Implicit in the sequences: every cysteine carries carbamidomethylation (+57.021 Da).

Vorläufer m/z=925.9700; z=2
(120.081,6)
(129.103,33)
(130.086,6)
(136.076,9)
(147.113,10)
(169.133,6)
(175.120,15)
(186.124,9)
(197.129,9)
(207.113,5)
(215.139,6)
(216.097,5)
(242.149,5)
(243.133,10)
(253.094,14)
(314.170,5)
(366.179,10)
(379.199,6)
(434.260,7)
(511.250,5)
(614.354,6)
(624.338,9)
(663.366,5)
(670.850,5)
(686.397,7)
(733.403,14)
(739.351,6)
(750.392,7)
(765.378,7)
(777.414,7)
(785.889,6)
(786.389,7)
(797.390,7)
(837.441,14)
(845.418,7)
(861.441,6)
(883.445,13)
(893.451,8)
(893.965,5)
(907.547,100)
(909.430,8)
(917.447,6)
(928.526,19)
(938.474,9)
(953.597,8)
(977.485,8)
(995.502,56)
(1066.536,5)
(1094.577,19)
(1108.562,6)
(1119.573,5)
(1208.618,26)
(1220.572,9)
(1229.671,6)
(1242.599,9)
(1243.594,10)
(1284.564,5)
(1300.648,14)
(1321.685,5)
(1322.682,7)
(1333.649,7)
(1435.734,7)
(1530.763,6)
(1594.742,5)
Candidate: ELATNLNVGTSSSAASSLK picked at isotope +1
Posterior probability: 60%
Runners-up: ELATNLN(+0.98)VGTSSSAASSLK, 25%; ELATN(+0.98)LNVGTSSSAASSLK, 5%
Fragment annotation, assuming the first: 147.113 is y1, 434.260 is y4, 663.366 is y7, 750.392 is y8, 837.441 is y9, 938.474 is y10, 995.502 is y11, 1094.577 is y12, 1208.618 is y13, 1321.685 is y14, 1435.734 is y15, 243.133 is b2, 314.170 is b3, 129.103 is y1-H2O, 130.086 is y1-NH3, 977.485 is y11-H2O, 511.250 is b5-H2O, 624.338 is b6-H2O, 739.351 is b7-NH3, 215.139 is a2, 1322.682 is y14 isotope

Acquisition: Sample source (organism): Homo sapiens. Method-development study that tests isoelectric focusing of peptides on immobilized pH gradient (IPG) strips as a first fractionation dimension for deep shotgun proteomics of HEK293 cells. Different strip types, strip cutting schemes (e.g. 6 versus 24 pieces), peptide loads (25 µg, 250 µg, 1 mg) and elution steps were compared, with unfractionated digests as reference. Experimental condition: run type: fraction series; strain: HEK293; material: cells; dose: 250 µg peptide; fraction: 05. Protease for the digest: trypsin. Fragmented by HCD.